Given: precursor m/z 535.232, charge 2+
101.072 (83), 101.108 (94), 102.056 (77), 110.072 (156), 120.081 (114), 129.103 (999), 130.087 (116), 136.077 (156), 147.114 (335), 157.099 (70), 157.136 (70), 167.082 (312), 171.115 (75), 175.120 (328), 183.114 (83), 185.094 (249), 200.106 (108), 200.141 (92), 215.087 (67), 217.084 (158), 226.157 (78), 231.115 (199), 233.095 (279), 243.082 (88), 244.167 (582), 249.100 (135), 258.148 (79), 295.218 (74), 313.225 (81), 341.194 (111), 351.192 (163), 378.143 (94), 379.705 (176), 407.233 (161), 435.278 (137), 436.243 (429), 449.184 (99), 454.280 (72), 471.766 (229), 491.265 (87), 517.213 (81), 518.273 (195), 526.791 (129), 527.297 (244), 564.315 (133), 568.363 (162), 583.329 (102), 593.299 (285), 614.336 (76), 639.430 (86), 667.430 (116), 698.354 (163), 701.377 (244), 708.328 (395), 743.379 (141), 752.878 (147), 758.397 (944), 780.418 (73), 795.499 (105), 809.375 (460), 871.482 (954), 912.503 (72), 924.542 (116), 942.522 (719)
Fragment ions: [(147.114, "y1+"), (244.167, "y2+"), (407.233, "y3+"), (593.299, "y5+"), (708.328, "y6+"), (809.375, "y7+"), (129.103, "y1-H2O+"), (130.087, "y1-NH3+"), (226.157, "y2-H2O+"), (243.082, "b2-H2O+"), (102.056, "a1+"), (233.095, "a2+"), (101.108, "K immonium"), (136.077, "Y immonium")]
Rank 1: EMTDGEYPK
How sure: secure
Runners-up: n/a
Modifications: none | Matched intensity: 31% | Bonds covered: 6 of 8 | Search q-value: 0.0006 | From protein: 6-hydroxymethylpterin diphosphokinase MptE-like (DEACI_2056, A0A8S0WI92) | Taxon: Acididesulfobacillus acetoxydans | Observed mass: 1068.449 Da | Order taken from the database: E1-M2, G5-E6
Probable co-eluting peptide: KAIGHEFIR (2+, m/z 535.81): y1+ 175.120, b2+ 200.141, b3+ 313.225, y3+ 435.278, y5+ 701.377, y6+ 758.397, y7+ 871.482, y8+ 942.522

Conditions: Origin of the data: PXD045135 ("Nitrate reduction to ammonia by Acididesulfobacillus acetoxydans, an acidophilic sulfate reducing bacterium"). The sample was taken from Acididesulfobacillus acetoxydans. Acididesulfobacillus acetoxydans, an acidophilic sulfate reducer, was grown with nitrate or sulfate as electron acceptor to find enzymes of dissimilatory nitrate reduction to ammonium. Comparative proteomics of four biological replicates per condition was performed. Recorded for this sample: strain: DSM 29876; material: cells; medium: anoxic basal medium with glycerol and yeast extract; time: mid-exponential phase; treatment: nitrate as electron acceptor (20 mM nitrate). Digestion: trypsin. Spectra were acquired by HCD fragmentation; the instrument was Orbitrap Exploris 480.